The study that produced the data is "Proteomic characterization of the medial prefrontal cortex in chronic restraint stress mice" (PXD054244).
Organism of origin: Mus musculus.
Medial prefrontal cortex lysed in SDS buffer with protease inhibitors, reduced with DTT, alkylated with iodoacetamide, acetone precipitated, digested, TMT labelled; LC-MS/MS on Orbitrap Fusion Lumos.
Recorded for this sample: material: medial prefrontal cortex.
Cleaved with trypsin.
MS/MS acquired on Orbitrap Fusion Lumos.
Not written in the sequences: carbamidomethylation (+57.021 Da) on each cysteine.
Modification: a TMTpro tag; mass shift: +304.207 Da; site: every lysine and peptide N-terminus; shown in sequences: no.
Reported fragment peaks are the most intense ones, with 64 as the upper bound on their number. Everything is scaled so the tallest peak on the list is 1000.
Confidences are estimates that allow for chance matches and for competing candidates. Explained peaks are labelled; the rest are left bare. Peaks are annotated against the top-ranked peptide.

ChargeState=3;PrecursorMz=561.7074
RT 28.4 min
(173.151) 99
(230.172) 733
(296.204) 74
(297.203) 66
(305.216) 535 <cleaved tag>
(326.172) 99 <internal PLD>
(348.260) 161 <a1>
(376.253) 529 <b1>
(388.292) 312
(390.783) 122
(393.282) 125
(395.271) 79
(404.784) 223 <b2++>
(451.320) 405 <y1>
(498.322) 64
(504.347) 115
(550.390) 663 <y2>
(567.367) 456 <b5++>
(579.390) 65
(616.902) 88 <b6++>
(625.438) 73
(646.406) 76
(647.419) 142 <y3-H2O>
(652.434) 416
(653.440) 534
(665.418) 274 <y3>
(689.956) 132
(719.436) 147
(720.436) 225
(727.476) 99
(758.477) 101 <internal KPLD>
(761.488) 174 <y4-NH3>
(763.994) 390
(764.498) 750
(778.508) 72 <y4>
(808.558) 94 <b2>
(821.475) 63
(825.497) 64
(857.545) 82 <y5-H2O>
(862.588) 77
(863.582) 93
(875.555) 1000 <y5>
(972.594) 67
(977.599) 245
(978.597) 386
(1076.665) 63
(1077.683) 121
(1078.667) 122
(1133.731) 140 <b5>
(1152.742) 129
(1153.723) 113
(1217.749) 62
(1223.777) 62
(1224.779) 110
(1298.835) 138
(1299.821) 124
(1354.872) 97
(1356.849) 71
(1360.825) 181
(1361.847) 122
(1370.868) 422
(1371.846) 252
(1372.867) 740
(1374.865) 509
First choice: AKPLDVK
Confidence: 99%
Calculated mass: 1682.0912 Da
Precursor mass error: +5.4 ppm
Intensity explained: 36%
Cleavages seen: 6 of 6
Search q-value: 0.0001
Protein's organism: Mus musculus
Stretches of unproven order: none